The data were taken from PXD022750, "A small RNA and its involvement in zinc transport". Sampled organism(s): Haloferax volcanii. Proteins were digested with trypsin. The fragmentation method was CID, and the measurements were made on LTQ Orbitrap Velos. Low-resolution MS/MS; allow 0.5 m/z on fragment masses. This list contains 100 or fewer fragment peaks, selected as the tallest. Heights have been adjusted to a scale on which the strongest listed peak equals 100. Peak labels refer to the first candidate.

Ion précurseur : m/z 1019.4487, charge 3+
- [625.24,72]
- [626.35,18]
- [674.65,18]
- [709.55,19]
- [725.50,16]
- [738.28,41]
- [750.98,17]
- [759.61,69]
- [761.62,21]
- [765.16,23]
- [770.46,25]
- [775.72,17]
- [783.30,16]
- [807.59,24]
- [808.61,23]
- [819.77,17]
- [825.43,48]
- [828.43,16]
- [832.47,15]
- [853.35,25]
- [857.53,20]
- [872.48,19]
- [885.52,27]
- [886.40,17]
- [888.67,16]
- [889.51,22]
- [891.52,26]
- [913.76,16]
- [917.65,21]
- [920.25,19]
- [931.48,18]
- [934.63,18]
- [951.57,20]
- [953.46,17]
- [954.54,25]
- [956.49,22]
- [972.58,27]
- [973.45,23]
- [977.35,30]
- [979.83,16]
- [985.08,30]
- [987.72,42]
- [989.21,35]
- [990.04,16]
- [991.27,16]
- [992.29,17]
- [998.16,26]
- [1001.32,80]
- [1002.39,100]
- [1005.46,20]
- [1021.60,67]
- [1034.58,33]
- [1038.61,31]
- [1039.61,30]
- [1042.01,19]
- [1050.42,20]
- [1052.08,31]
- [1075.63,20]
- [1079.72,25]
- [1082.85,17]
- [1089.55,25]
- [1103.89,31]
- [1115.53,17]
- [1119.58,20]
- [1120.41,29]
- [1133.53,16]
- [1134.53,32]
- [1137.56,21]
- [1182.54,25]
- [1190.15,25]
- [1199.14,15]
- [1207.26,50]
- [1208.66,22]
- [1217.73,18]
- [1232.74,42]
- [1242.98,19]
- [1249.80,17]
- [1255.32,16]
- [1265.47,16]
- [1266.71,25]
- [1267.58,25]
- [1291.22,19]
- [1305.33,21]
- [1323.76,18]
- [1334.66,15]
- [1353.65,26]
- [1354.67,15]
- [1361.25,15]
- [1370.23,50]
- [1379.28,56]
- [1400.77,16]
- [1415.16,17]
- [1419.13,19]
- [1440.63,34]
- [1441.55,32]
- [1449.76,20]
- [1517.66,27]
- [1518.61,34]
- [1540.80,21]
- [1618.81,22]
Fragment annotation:
* 625.24 = y5
* 759.61 = b14(2+)
* 825.43 = y7
* 1232.74 = b11
* 738.28 = y6
* 1440.63 = y12
* 1441.55 = y12+i
* 972.58 = y8
* 1517.66 = b14
* 1353.65 = y11
* 1267.58 = y10+i
* 1266.71 = y10
* 770.46 = y13(2+)
* 1305.33 = y24(2+)
* 1119.58 = y9
* 626.35 = y5+i
* 1133.53 = b10
* 1354.67 = y11+i
Possible sequences: {"NWFSDDDGPVVDAVVSSFM[+15.9949]FSLSM[+15.9949]SER": 0.99}
Mods: oxidation on M19 and oxidation on M24
Cleavages seen: 12 of 26
Order not fixed by the main ion series: N1-F3, S4-V10, D12-V14, S23-R27